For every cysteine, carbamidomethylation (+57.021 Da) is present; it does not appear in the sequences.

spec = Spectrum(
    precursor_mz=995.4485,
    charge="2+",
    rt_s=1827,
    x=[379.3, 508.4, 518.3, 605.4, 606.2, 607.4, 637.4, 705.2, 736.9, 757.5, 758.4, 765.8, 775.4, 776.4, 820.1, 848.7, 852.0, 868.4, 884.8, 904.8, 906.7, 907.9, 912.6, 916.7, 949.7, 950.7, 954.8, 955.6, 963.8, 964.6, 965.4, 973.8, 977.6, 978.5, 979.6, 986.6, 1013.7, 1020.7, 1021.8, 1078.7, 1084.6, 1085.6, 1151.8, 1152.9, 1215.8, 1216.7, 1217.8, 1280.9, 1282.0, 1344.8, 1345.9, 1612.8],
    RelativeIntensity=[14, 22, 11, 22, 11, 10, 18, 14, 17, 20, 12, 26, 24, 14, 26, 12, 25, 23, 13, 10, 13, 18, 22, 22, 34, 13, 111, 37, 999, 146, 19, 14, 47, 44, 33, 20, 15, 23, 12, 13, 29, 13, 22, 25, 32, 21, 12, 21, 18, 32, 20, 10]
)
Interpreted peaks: 977.6 = b_9, 1344.8 = y_11, 1215.8 = y_10, 1084.6 = y_9, 852.0 = y_14 2+, 775.4 = b_7, 916.7 = y_15 2+, 912.6 = y_7, 508.4 = y_4, 1216.7 = y_10 iso1, 1345.9 = y_11 iso1, 986.6 = p-H2O 2+, 757.5 = b_7-H2O, 637.4 = y_5, 379.3 = y_3, 776.4 = b_7 iso1, 1085.6 = y_9 iso1, 758.4 = b_7-H2O iso1, 518.3 = b_5
Best hit: SAETEKEMATM(+15.99)KEEFGR, probability 0.99
PTMs: oxidation on M11
Theoretical neutral mass: 1988.8819 Da
Mass error: +0.3 ppm
Share of listed intensity explained: 19%
Bond coverage: 11 of 16
Precursor neutral mass: 1988.882 Da

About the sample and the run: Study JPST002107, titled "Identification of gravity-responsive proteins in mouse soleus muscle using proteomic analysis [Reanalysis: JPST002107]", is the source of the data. This one is from Mus musculus. Digest: trypsin. Acquired on LTQ Orbitrap Elite with CID. Expect fragment mass errors of up to 0.5 m/z.